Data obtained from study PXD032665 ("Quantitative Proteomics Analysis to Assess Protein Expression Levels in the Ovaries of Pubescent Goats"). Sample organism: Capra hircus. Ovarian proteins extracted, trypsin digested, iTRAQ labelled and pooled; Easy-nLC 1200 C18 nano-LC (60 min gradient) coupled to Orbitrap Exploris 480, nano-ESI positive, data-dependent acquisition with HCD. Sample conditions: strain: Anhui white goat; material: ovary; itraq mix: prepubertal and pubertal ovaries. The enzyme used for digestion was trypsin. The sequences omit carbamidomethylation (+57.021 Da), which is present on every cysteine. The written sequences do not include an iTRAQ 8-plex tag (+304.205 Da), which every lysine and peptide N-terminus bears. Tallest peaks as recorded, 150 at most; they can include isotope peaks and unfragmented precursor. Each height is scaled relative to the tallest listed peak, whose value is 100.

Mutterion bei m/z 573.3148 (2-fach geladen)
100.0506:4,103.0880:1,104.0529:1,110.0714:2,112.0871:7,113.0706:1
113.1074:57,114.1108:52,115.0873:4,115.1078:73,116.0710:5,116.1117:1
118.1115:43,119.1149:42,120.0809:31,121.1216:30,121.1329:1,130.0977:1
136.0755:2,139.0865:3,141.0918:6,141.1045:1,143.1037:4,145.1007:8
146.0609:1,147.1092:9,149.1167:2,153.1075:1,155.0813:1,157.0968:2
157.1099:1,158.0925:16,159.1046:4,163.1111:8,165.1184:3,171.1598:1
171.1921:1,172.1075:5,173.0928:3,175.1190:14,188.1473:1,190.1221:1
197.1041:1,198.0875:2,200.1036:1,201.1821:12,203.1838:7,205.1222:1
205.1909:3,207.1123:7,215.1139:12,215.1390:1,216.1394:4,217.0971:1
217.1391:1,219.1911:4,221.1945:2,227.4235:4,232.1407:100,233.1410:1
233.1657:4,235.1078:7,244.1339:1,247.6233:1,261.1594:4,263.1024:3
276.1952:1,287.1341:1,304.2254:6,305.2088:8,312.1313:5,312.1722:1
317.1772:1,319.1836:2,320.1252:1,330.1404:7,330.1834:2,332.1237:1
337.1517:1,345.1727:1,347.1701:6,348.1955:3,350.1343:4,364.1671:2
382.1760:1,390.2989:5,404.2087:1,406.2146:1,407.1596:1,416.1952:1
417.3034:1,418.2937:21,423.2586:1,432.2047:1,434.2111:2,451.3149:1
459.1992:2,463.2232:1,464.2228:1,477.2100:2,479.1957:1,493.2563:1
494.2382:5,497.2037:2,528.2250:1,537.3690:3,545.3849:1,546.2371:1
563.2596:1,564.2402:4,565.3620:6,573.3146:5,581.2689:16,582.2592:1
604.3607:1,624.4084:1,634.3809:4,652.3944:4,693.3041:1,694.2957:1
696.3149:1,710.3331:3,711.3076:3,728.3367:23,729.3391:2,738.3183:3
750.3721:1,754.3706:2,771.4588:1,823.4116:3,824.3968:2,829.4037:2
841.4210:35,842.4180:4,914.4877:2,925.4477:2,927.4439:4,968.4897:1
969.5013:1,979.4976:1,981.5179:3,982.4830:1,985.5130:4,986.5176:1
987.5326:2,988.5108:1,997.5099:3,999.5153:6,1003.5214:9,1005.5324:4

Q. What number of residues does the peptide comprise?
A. It has 7 residues.

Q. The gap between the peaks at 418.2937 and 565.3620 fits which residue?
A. Gap 147.0683: phenylalanine (F), residue mass 147.0684.

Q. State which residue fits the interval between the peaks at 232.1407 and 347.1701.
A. The residue matching the gap of 115.0294 is aspartate (D), residue mass 115.0269.

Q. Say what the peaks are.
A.
232.1407 y2
115.1078 reporter
113.1074 reporter
114.1108 reporter
118.1115 reporter
119.1149 reporter
121.1216 reporter
728.3367 y6
418.2937 b1
581.2689 y5
158.0925 y1-NH3
175.1190 y1
215.1139 y2-NH3
112.0871 immonium R-NH3
235.1078 int FS
207.1123 int FS-CO
330.1404 y3-NH3
347.1701 y3
565.3620 b2
494.2382 y4
390.2989 a1
573.3146 precursor^2
634.3809 b3-H2O
652.3944 b3
564.2402 y5-NH3
350.1343 int SFD
711.3076 y6-NH3
710.3331 y6-H2O
263.1024 int FD
537.3690 a2
914.4877 b5
477.2100 y4-NH3
497.2037 int FSFD
364.1671 int FSF-H2O
729.3391 y6+i
624.4084 a3
217.0971 int FS-H2O
563.2596 y5-H2O
157.1099 y1-H2O
320.1252 int FDG
332.1237 int SFD-H2O
407.1596 int SFDG
116.1117 reporter
247.6233 y4^2
382.1760 int FSF

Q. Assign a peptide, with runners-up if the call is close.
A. IFSFDGR [confident, 99%]

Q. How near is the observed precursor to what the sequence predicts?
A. Error -2.9 ppm vs. calculated m/z 573.3165.